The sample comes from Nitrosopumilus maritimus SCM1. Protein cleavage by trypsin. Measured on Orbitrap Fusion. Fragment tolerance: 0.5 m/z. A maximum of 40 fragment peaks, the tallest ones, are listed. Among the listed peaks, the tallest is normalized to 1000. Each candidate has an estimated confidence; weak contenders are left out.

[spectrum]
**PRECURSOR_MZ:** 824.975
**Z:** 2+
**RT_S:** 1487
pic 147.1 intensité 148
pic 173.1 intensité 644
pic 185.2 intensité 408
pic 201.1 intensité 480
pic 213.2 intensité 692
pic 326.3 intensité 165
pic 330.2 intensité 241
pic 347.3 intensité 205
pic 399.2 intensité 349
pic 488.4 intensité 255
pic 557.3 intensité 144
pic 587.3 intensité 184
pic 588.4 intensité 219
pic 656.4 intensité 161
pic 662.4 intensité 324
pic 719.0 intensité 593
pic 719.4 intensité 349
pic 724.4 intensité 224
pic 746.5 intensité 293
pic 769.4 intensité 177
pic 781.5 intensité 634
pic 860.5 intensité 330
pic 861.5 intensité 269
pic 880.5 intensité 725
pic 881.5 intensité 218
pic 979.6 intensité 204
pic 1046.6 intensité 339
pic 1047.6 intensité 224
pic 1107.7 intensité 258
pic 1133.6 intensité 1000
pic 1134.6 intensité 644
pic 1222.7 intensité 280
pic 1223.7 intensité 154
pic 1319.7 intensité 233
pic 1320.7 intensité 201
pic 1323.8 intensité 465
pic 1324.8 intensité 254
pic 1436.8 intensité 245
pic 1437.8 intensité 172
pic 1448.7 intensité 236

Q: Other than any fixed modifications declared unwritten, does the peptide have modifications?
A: No reportable modification.

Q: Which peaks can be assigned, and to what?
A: 147.1 y1 | 185.2 a2 | 213.2 b2 | 326.3 b3 | 488.4 y4 | 587.3 y5 | 662.4 y12++ | 719.0 y13++ | 724.4 y6 | 769.4 b7 | 781.5 y7 | 880.5 y8 | 881.5 y8 iso1 | 979.6 y9 | 1107.7 y10 | 1222.7 y11 | 1223.7 y11 iso1 | 1323.8 y12 | 1324.8 y12 iso1 | 1436.8 y13 | 1437.8 y13 iso1

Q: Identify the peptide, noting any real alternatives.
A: IVITDQVVGHVNNLK (firm)